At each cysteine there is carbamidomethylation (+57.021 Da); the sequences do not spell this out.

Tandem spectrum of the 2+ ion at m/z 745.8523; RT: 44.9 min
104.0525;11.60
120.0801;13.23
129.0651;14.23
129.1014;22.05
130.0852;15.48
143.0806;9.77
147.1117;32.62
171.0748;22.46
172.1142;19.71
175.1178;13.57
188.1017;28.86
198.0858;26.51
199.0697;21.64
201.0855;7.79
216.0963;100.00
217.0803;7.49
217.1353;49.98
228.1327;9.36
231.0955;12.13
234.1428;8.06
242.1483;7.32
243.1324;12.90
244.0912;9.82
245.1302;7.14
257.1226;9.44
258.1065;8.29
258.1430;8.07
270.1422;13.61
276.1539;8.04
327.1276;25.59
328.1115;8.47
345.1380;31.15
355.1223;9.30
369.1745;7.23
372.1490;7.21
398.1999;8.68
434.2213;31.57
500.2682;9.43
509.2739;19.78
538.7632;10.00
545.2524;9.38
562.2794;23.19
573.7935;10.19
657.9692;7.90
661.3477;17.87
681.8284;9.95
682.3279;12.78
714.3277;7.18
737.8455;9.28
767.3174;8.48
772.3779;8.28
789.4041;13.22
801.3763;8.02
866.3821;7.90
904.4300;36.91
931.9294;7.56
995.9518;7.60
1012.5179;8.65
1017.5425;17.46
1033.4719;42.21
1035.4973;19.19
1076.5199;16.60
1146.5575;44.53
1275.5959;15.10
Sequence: NTELEDQVQSAEK 0.99
PTMs: none
Theoretical neutral mass: 1489.6896 Da
Mass error: +0.3 ppm
Bonds covered: 10 of 12
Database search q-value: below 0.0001
Protein: Homer scaffold protein 3b (HOMER3, A0A671V7C8)
Location: 278-290
Residues the ladder does not order: N1-T2, S10-A11
Peak identities:
104.0525;11.60 n/a
120.0801;13.23 n/a
129.0651;14.23 n/a
129.1014;22.05 y1-H2O
130.0852;15.48 y1-NH3
143.0806;9.77 n/a
147.1117;32.62 y1
171.0748;22.46 n/a
172.1142;19.71 n/a
175.1178;13.57 n/a
188.1017;28.86 a2
198.0858;26.51 b2-H2O
199.0697;21.64 b2-NH3
201.0855;7.79 internal AE
216.0963;100.00 b2
217.0803;7.49 n/a
217.1353;49.98 n/a
228.1327;9.36 internal QV
231.0955;12.13 internal TE
234.1428;8.06 n/a
242.1483;7.32 n/a
243.1324;12.90 internal EL
244.0912;9.82 internal DQ
245.1302;7.14 n/a
257.1226;9.44 n/a
258.1065;8.29 n/a
258.1430;8.07 y2-H2O
270.1422;13.61 n/a
276.1539;8.04 y2
327.1276;25.59 b3-H2O
328.1115;8.47 b3-NH3
345.1380;31.15 b3
355.1223;9.30 n/a
369.1745;7.23 n/a
372.1490;7.21 n/a
398.1999;8.68 n/a
434.2213;31.57 y4
500.2682;9.43 n/a
509.2739;19.78 n/a
538.7632;10.00 n/a
545.2524;9.38 y5-NH3
562.2794;23.19 y5
573.7935;10.19 n/a
657.9692;7.90 n/a
661.3477;17.87 y6
681.8284;9.95 n/a
682.3279;12.78 n/a
714.3277;7.18 n/a
737.8455;9.28 n/a
767.3174;8.48 n/a
772.3779;8.28 y7-NH3
789.4041;13.22 y7
801.3763;8.02 n/a
866.3821;7.90 n/a
904.4300;36.91 y8
931.9294;7.56 n/a
995.9518;7.60 n/a
1012.5179;8.65 n/a
1017.5425;17.46 n/a
1033.4719;42.21 y9
1035.4973;19.19 n/a
1076.5199;16.60 n/a
1146.5575;44.53 y10
1275.5959;15.10 y11

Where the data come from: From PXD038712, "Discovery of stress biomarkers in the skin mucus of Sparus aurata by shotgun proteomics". Species: Sparus aurata. Sample details: material: skin mucus; treatment: hypoxia. The proteins were cleaved with trypsin. Acquired on Q Exactive.